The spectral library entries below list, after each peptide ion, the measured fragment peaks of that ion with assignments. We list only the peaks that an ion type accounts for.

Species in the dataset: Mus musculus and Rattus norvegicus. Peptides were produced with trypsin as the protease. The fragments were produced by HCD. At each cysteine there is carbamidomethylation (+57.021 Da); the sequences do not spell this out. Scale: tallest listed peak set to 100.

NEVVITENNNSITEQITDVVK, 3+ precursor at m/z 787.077
101.072 6 Q immonium
102.056 8 E immonium
129.103 11 y1-H2O
130.087 17 y1-NH3
147.114 22 y1
173.129 5 y3++
185.166 5 int(VI-CO)
187.145 5 int(IT-CO)
197.129 7 int(IT-H2O)
199.145 5 int(VV)
201.124 6 int(SI)
203.103 8 int(TE-CO)
213.161 6 int(VI)
215.140 8 int(IT)
216.099 31 a2
226.083 16 b2-H2O
229.095 7 int(NN)
229.120 6 int(EV)
231.098 11 int(TE)
244.094 93 b2
246.182 18 y2
315.169 9 a3
316.153 6 int(TDV)
326.136 7 b3-NH3
343.163 100 b3
345.252 8 y3
359.157 8 int(TEQ)
442.231 35 b4
460.277 14 y4
472.241 5 int(ITEQ)
555.318 8 b5
561.328 32 y5
656.367 5 b6
674.414 20 y6
767.400 5 b7-H2O
785.438 10 y7-NH3
802.472 15 y7
913.506 7 y8-H2O
931.517 22 y8
1032.559 66 y9
1145.648 15 y10
1232.682 10 y11
Confidence: 0.99

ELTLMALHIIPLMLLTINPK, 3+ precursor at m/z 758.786
104.054 17 M immonium
110.072 18 H immonium
129.103 8 y1-H2O
130.087 8 y1-NH3
147.113 11 y1
183.150 34 int(IP-CO)
211.145 36 int(IP)
215.140 100 a2
217.137 8 int(LM-CO)
223.156 10 int(LH-CO)
225.124 16 b2-H2O
226.156 10 y2-H2O
228.134 9 int(IN)
243.135 27 b2
244.167 62 y2
245.133 10 int(LM)
251.151 14 int(LH)
326.172 20 b3-H2O
341.182 13 y3-NH3
342.186 28 int(PLM)
358.211 43 y3
364.236 14 int(LHI)
435.273 11 int(ALHI)
439.257 15 b4-H2O
453.231 11 int(MALH)
471.294 21 y4
572.344 56 y5
641.336 17 b6-H2O
669.401 9 int(PLMLLT)
685.426 50 y6
798.516 32 y7
891.479 30 b8-H2O
909.495 21 b8
929.554 31 y8
1004.566 23 b9-H2O
1022.571 24 b9
1042.638 10 y9
1117.648 20 b10-H2O
1135.670 33 b10
1139.689 51 y10
1252.763 11 y11
1345.788 8 b12
Confidence: 0.99